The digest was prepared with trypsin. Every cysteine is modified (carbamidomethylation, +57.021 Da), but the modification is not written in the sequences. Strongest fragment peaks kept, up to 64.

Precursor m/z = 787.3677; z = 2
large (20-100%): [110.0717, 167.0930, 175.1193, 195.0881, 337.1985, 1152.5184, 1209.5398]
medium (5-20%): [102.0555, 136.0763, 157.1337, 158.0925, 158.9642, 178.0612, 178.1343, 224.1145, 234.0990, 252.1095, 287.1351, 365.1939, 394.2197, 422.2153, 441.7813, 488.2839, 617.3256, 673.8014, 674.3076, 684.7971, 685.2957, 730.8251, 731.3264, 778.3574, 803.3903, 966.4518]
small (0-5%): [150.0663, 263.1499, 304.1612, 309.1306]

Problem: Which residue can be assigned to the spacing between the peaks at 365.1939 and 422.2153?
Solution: Gap 57.0214: glycine (G), residue mass 57.0215.

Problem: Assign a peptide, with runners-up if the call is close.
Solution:
1) IGGHGGEYGEEALQ[Deamidated]R | 99%

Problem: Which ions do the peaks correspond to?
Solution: 110.0717 is immonium H; 1209.5398 is y11; 175.1193 is y1; 337.1985 is a4; 167.0930 is int GH-CO; 195.0881 is int GH; 1152.5184 is y10; 966.4518 is y8; 252.1095 is int GGH; 803.3903 is y7; 674.3076 is y12 2+ iso1; 673.8014 is y12 2+; 488.2839 is y4; 365.1939 is b4; 731.3264 is y14 2+ iso1; 778.3574 is precursor-H2O 2+; 617.3256 is y5; 102.0555 is immonium E; 422.2153 is b5; 287.1351 is y2-NH3; 730.8251 is y14 2+; 158.0925 is y1-NH3; 394.2197 is a5; 136.0763 is immonium Y; 304.1612 is y2; 309.1306 is int GGHG